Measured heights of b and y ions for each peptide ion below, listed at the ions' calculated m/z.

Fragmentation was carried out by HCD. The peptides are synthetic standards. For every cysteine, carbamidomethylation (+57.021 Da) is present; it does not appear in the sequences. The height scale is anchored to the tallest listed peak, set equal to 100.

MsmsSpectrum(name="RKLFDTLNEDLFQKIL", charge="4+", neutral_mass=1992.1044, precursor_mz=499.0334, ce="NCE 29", mzs=np.array([132.102, 187.144, 245.186, 251.173, 285.203, 324.708, 330.695, 373.205, 373.281, 398.287, 437.761, 494.782, 501.340, 545.356, 559.304, 560.306, 616.817, 648.408, 660.383, 673.359, 746.893, 761.492, 810.923, 874.515, 874.970, 876.519, 988.557, 1232.627]), intensities=np.array([18, 3, 3, 1, 1, 13, 2, 1, 13, 2, 10, 18, 16, 1, 19, 2, 100, 22, 7, 14, 4, 4, 7, 7, 3, 2, 2, 3]), assignment=["y1+", "y3++", "y2+", "y4++", "b2+", "y5++", "b5++", "b9+++", "y3+", "b3+", "b7++", "b8++", "y4+", "b4+", "b9++", "y9++", "b10++", "y5+", "b5+", "b11++", "b12++", "y6+", "b13++", "b7+", "b14++", "y7+", "b8+", "b10+"])

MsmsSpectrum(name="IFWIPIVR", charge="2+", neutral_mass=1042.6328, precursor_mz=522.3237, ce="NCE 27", mzs=np.array([175.119, 242.666, 261.160, 392.247, 447.239, 465.782, 484.324, 560.323, 597.408, 783.488, 930.556]), intensities=np.array([2, 2, 25, 1, 24, 4, 76, 3, 27, 100, 12]), assignment=["y1+", "y4++", "b2+", "y6++", "b3+", "y7++", "y4+", "b4+", "y5+", "y6+", "y7+"])

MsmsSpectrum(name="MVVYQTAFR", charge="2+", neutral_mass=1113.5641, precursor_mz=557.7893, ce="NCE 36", mzs=np.array([175.119, 231.116, 322.187, 330.185, 393.224, 494.272, 622.331, 785.394, 884.462, 983.531]), intensities=np.array([13, 65, 5, 8, 8, 24, 39, 81, 100, 15]), assignment=["y1+", "b2+", "y2+", "b3+", "y3+", "y4+", "y5+", "y6+", "y7+", "y8+"])

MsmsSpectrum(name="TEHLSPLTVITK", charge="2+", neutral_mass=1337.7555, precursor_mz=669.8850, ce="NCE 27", mzs=np.array([147.113, 231.098, 248.160, 361.245, 368.156, 460.313, 481.241, 489.766, 546.308, 554.840, 561.361, 568.273, 596.832, 619.361, 771.497, 858.529, 879.457, 971.614, 978.525, 1091.609, 1108.672, 1192.657]), intensities=np.array([3, 2, 12, 6, 34, 2, 21, 2, 1, 100, 2, 15, 2, 5, 21, 42, 2, 22, 5, 6, 3, 1]), assignment=["y1+", "b2+", "y2+", "y3+", "b3+", "y4+", "b4+", "b9++", "b10++", "y10++", "y5+", "b5+", "b11++", "y11++", "y7+", "y8+", "b8+", "y9+", "b9+", "b10+", "y10+", "b11+"])

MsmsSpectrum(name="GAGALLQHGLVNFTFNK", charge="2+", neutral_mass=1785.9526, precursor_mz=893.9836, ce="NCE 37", mzs=np.array([129.066, 147.113, 186.087, 257.124, 261.156, 370.208, 408.224, 483.293, 509.272, 656.340, 748.410, 770.383, 805.432, 918.516, 1017.584, 1039.557, 1131.627, 1176.616]), intensities=np.array([13, 53, 81, 100, 92, 56, 53, 13, 37, 12, 26, 28, 39, 43, 23, 26, 11, 30]), assignment=["b2+", "y1+", "b3+", "b4+", "y2+", "b5+", "y3+", "b6+", "y4+", "y5+", "b8+", "y6+", "b9+", "b10+", "b11+", "y9+", "b12+", "y10+"])

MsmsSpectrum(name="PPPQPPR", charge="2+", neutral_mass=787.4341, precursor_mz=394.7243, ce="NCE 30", mzs=np.array([175.119, 195.113, 297.672, 346.198, 369.224, 420.224, 497.283, 594.336, 691.389]), intensities=np.array([4, 7, 32, 100, 25, 2, 6, 67, 28]), assignment=["y1+", "b2+", "y5++", "y6++", "y3+", "b4+", "y4+", "y5+", "y6+"])

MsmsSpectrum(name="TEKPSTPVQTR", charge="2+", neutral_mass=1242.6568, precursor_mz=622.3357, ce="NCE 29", mzs=np.array([175.119, 231.098, 359.193, 443.243, 456.245, 507.291, 571.812, 600.346, 644.325, 701.394, 788.426, 885.479, 1013.574]), intensities=np.array([1, 7, 5, 5, 1, 34, 1, 10, 2, 3, 6, 100, 3]), assignment=["y1+", "b2+", "b3+", "y8++", "b4+", "y9++", "y10++", "y5+", "b6+", "y6+", "y7+", "y8+", "y9+"])

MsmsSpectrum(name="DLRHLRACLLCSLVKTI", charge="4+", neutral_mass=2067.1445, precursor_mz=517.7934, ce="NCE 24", mzs=np.array([132.102, 233.150, 330.718, 361.245, 379.210, 410.733, 416.905, 460.313, 470.248, 511.769, 568.311, 573.397, 624.853, 646.357, 660.429, 704.869, 748.385, 804.927, 820.460, 854.461]), intensities=np.array([8, 5, 5, 13, 18, 13, 14, 46, 4, 13, 93, 14, 100, 12, 36, 21, 39, 11, 27, 5]), assignment=["y1+", "y2+", "y6++", "y3+", "b9+++", "y7++", "b10+++", "y4+", "b11+++", "b8++", "b9++", "y5+", "b10++", "b16+++", "y6+", "b11++", "b12++", "b13++", "y7+", "b14++"])

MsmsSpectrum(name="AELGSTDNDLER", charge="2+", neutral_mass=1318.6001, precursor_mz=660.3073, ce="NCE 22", mzs=np.array([175.119, 201.087, 304.162, 314.171, 371.193, 417.246, 458.225, 475.215, 503.725, 532.273, 559.272, 560.267, 624.789, 646.315, 674.299, 761.342, 862.390, 903.369, 949.422, 1006.444, 1119.528, 1145.496]), intensities=np.array([3, 44, 3, 20, 9, 3, 7, 2, 2, 3, 1, 100, 5, 6, 2, 14, 22, 1, 21, 63, 20, 1]), assignment=["y1+", "b2+", "y2+", "b3+", "b4+", "y3+", "b5+", "y8++", "y9++", "y4+", "b6+", "y10++", "y11++", "y5+", "b7+", "y6+", "y7+", "b9+", "y8+", "y9+", "y10+", "b11+"])

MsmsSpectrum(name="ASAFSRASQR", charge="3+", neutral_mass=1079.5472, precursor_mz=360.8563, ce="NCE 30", mzs=np.array([159.076, 175.119, 303.178, 309.178, 352.694, 390.210, 426.228, 461.247, 461.746, 505.262, 620.315]), intensities=np.array([13, 27, 2, 1, 14, 4, 46, 11, 92, 100, 2]), assignment=["b2+", "y1+", "y2+", "y5++", "y6++", "y3+", "y7++", "y4+", "y8++", "y9++", "b6+"])

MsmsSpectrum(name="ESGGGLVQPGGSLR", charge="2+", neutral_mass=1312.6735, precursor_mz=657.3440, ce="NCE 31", mzs=np.array([175.119, 217.082, 288.203, 388.146, 432.257, 489.278, 501.230, 586.331, 600.299, 714.389, 728.357, 813.458, 926.542, 983.563, 1040.585, 1097.606]), intensities=np.array([4, 2, 2, 4, 2, 3, 9, 100, 5, 52, 4, 42, 5, 6, 4, 6]), assignment=["y1+", "b2+", "y2+", "b5+", "y4+", "y5+", "b6+", "y6+", "b7+", "y7+", "b8+", "y8+", "y9+", "y10+", "y11+", "y12+"])